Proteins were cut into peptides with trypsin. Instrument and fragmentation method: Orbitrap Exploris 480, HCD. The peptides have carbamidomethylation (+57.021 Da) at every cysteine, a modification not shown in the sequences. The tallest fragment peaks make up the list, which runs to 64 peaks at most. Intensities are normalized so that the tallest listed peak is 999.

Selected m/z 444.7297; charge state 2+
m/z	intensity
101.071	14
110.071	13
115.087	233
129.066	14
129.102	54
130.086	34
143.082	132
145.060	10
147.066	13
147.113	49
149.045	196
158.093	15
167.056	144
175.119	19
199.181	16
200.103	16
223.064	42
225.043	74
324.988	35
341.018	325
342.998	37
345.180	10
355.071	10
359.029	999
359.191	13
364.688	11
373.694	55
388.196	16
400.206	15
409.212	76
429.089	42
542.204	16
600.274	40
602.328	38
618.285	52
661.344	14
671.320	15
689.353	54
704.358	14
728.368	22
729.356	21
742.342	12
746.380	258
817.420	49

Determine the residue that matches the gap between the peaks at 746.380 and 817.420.
The spacing of 71.040 matches alanine (A), whose residue mass is 71.037.

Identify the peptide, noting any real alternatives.
AAGSSRPDK, probability 99%

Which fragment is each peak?
115.087 (a2) | 129.102 (y1-H2O) | 130.086 (y1-NH3) | 143.082 (b2) | 147.113 (y1) | 200.103 (b3) | 345.180 (y6^2) | 359.191 (y3) | 364.688 (y7-H2O^2) | 373.694 (y7^2) | 388.196 (int GSSR) | 400.206 (y8-H2O^2) | 409.212 (y8^2) | 602.328 (y5) | 689.353 (y6) | 728.368 (y7-H2O) | 729.356 (y7-NH3) | 742.342 (b8) | 746.380 (y7) | 817.420 (y8)

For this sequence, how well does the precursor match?
Calculated m/z: 444.7303; error: -1.4 ppm.

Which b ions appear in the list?
b2, b3 and b8.

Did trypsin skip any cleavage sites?
No missed cleavages.